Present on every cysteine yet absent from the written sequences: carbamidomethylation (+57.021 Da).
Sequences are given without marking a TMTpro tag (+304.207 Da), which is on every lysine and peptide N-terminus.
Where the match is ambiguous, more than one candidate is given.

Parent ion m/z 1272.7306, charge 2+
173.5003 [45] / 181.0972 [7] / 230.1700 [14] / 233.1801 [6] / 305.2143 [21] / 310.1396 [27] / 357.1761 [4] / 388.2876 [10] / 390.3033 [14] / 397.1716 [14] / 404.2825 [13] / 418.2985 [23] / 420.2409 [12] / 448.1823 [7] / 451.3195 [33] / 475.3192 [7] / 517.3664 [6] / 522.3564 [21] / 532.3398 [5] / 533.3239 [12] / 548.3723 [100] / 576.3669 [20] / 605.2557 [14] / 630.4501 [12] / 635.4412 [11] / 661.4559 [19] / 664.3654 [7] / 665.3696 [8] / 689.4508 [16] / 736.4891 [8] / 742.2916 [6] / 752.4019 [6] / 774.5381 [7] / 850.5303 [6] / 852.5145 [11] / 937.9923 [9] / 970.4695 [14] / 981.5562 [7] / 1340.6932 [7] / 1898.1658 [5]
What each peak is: [(305.21, "cleaved tag"), (390.30, "a1"), (418.30, "b1"), (451.32, "y1"), (475.32, "b2"), (522.36, "y2"), (548.37, "a3"), (576.37, "b3"), (635.44, "y3"), (661.46, "a4"), (689.45, "b4"), (736.49, "y4"), (850.53, "y5"), (852.51, "b5"), (981.56, "b6"), (1340.69, "b10")]
Sequence: IGTIYEGTSNIQLNTIAK
Posterior probability: 0.99
PTMs: only the fixed ones
Chemical formula: C101[13C]14H192N24[15N]4O35
Error: +0.4 ppm
Backbone bonds with an ion: 12 of 17
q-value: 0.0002
From protein: Short/branched chain specific acyl-CoA dehydrogenase, mitochondrial (Acadsb, P70584)
Location: 409-426
Species: Rattus norvegicus
Precursor neutral mass: 2543.447 Da
Order taken from the database: G7-N10, I11-L13

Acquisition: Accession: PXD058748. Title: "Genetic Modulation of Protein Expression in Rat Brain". Source organism: Rattus norvegicus. The sample: material: whole brain. The proteins underwent trypsin digestion. The instrument in this experiment was Orbitrap Fusion; ions were fragmented by HCD.